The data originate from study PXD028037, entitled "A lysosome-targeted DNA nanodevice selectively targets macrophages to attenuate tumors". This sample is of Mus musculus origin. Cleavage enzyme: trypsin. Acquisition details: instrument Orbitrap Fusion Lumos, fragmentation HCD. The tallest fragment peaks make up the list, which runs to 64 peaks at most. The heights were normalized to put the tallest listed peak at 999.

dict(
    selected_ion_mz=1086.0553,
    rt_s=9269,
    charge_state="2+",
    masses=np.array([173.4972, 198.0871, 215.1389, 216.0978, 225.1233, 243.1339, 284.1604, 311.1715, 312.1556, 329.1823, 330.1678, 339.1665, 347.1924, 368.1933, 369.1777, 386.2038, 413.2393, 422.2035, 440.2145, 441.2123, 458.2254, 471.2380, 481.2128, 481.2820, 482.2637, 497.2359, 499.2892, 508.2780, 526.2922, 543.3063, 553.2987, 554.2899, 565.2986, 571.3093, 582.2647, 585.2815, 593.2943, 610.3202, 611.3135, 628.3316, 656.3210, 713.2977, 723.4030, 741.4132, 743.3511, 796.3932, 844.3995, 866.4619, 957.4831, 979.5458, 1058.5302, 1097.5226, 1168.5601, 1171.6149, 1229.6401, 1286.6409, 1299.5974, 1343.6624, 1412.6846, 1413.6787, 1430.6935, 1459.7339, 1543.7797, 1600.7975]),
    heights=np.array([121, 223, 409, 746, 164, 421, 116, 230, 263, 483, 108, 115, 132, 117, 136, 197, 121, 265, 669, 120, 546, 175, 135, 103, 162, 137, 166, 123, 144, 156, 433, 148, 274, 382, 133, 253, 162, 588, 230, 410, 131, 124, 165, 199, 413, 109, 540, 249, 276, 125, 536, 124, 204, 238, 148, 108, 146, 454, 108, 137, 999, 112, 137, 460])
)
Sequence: EISQLGISGDITLTSANHAMI
Conf.: very high, 99%
Molecular formula: C92H155N25O33S | Monoisotopic mass: 2170.0940 Da | Cleavages seen: 16 of 20 | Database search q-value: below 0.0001 | Residues whose order the peaks leave open: E1-I2, H18-I21
Annotation: SQ-18 internal = 198.0871, a2 = 215.1389, SQ internal = 216.0978, b2-18 = 225.1233, b2 = 243.1339, ISQ-18 internal = 311.1715, b3-18 = 312.1556, ISQ internal = 329.1823, b3 = 330.1678, SQLG internal = 386.2038, b4-18 = 440.2145, b4 = 458.2254, y4 = 471.2380, b5-18 = 553.2987, b5 = 571.3093, y5 = 585.2815, b6-18 = 610.3202, b6 = 628.3316, y6 = 656.3210, b7-18 = 723.4030, b7 = 741.4132, y7 = 743.3511, y8 = 844.3995, y9 = 957.4831, y10 = 1058.5302, y11 = 1171.6149, y12 = 1286.6409, y13 = 1343.6624, y14-18 = 1412.6846, y14-17 = 1413.6787, y14 = 1430.6935, y15 = 1543.7797, y16 = 1600.7975